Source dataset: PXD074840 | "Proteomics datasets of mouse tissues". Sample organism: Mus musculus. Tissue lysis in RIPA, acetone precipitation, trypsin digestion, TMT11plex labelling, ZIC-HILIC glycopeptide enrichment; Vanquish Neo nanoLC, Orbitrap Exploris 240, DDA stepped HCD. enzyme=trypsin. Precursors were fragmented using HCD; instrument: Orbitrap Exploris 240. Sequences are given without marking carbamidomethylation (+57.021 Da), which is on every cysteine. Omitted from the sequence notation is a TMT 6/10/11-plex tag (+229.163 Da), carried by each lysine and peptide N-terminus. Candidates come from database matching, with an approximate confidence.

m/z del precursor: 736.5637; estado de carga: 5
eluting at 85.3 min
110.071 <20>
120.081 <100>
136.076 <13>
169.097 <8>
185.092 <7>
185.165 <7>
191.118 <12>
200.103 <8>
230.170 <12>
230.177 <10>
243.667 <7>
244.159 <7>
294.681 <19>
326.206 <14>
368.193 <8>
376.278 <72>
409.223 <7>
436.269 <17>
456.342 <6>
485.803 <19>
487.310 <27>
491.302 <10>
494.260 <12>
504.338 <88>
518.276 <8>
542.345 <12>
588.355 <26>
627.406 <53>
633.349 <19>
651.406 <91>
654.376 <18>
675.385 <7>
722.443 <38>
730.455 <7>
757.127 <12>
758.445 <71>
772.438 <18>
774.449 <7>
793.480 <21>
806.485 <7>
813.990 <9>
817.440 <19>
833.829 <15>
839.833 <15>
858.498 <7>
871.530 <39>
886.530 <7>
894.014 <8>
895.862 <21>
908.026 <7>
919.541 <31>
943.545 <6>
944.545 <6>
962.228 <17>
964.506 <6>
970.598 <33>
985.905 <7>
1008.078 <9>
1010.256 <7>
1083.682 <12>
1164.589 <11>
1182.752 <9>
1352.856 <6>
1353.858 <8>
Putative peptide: NPVNYFAEVEQMAFDPSNMPPGIEPSPDK [highly likely]
Mods: only the fixed ones
Mass error: +0.9 ppm
Intensity explained: 29%
Observed mass: 3677.782 Da
Order taken from the database: N1-N4, A7-E8, V9-M19, P20-E24
Ion assignments: 120.081 imm(F); 136.076 imm(Y); 230.170 cleaved tag; 294.681 y(3)^2; 376.278 y(1); 491.302 y(2); 494.260 PPGIE internal; 588.355 y(3); 633.349 y(10)^2; 654.376 b(4); 675.385 y(4); 772.438 y(5); 817.440 b(5); 964.506 b(6); 1164.589 b(8)
Another precursor seems to contribute: LLGNMIVIVLGHHLGKDFTPAAQAAFQK/5 at m/z 736.23, with 627.406 b(4); 651.406 y(3); 722.443 y(4); 758.445 b(5); 793.480 y(5); 871.530 b(6); 970.598 b(7); 1083.682 b(8); 1182.752 b(9); 1352.856 b(11)